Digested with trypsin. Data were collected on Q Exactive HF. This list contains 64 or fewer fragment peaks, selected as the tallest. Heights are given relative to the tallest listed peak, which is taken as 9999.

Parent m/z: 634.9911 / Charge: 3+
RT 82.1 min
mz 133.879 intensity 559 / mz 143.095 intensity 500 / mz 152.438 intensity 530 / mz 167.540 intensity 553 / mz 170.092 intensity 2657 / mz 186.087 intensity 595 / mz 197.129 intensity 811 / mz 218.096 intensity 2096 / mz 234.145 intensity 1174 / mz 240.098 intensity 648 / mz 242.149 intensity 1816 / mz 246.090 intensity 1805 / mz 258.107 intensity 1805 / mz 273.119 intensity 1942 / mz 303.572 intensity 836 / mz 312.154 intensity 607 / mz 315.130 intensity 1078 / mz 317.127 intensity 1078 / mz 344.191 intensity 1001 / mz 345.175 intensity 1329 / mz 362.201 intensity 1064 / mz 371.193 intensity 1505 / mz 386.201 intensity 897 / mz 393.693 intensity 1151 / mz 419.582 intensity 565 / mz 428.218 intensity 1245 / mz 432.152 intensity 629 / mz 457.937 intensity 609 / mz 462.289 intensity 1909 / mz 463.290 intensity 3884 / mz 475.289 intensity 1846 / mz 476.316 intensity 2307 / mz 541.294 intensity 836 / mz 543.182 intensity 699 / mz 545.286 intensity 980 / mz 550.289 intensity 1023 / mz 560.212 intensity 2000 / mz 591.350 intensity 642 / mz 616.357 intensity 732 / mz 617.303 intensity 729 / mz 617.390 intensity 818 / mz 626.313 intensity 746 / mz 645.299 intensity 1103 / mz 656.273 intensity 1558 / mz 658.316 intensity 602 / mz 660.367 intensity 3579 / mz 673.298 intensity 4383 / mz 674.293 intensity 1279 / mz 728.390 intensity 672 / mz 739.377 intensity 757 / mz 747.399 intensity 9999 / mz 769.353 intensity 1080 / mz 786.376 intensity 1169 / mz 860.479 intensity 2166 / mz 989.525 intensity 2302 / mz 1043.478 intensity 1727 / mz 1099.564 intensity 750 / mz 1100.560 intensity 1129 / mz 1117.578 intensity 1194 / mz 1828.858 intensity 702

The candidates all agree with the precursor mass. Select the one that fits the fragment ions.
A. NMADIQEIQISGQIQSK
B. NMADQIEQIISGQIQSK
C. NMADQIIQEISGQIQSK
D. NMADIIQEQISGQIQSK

C, sequence NMADQIIQEISGQIQSK. The number of matched b and y ions is 11 for A, 12 for B, 15 for C and 13 for D.

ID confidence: very strong
Marked peaks: int GQ 186.087 | a2+ 218.096 | y2+ 234.145 | int QE-H2O 240.098 | int QI 242.149 | b2+ 246.090 | int QE 258.107 | int SGQ 273.119 | int ADQ 315.130 | b3+ 317.127 | y3-H2O+ 344.191 | y3-NH3+ 345.175 | y3+ 362.201 | int IQE 371.193 | int ISGQ 386.201 | b4+ 432.152 | y4+ 475.289 | b5-NH3+ 543.182 | y10-H2O++ 550.289 | b5+ 560.212 | a6+ 645.299 | b6-NH3+ 656.273 | y6+ 660.367 | b6+ 673.298 | y7+ 747.399 | b7-NH3+ 769.353 | b7+ 786.376 | y8+ 860.479 | y9+ 989.525 | b9+ 1043.478 | y10-H2O+ 1099.564 | y10-NH3+ 1100.560 | y10+ 1117.578